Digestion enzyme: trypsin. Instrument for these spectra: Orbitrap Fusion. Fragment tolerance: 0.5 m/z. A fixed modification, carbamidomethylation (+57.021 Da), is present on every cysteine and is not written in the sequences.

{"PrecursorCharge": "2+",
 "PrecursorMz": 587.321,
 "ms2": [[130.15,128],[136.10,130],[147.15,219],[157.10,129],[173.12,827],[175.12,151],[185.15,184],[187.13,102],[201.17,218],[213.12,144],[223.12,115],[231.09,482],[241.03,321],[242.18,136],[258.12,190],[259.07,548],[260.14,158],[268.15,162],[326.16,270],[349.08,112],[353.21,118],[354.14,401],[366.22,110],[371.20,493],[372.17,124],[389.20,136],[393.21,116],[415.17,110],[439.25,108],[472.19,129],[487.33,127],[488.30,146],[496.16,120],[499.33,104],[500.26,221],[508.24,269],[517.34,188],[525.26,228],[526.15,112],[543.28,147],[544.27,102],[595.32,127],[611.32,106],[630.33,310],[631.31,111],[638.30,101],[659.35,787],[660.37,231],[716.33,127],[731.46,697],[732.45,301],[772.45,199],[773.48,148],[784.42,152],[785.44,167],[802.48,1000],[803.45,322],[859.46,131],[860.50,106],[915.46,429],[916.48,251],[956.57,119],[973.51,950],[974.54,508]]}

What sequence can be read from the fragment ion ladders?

The precursor ion (m/z 587.321, charge 2+) has a neutral mass of 1172.627 Da.

The y ions, taken from the C-terminus, build up from water plus a proton (19.018):
y1 147.15: +128.13 = K/Q
y3 389.20: +242.05 = tentatively E + L/I, or K/Q + N, order unknown
y4 517.34: +128.14 = K/Q
y5 630.33: +112.99 = L/I
y6 731.46: +101.13 = T
y7 802.48: +71.02 = A
y8 915.46: +112.98 = L/I
The whole peptide (MH+) lies 258.17 above the last y ion, matching a mass that would fit E + E

The b ions, taken from the N-terminus, build up from a proton (1.007):
b2 259.07: +258.06 = a mass that would fit E + E
b? 785.44: +526.37 = residues not identified by this step
Between the last b ion and the whole peptide (MH+ - H2O): 370.18 = residues not identified by this step

These steps get as far as [gap 258.06]LATL(K/Q)[gap 242.05](K/Q), leaving the gaps open. Any L could be I.

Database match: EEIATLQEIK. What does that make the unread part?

EE accounts for the 258.06 gap (calc. 258.085).
EI accounts for the 242.05 gap (calc. 242.127).
The peptide's calculated mass is 1172.629 Da.

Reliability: confident, 99%
Explained peaks: y1 = 147.15, a2 = 231.09, b2-H2O = 241.03, b2 = 259.07, b3-H2O = 354.14, y6^2 = 366.22, y3-H2O = 371.20, y3 = 389.20, a4 = 415.17, y4-H2O = 499.33, y4-NH3 = 500.26, y4 = 517.34, y5 = 630.33, y5 13C = 631.31, y6 = 731.46, y6 13C = 732.45, y7-H2O = 784.42, b7 = 785.44, y7 = 802.48, y7 13C = 803.45, y8 = 915.46, y8 13C = 916.48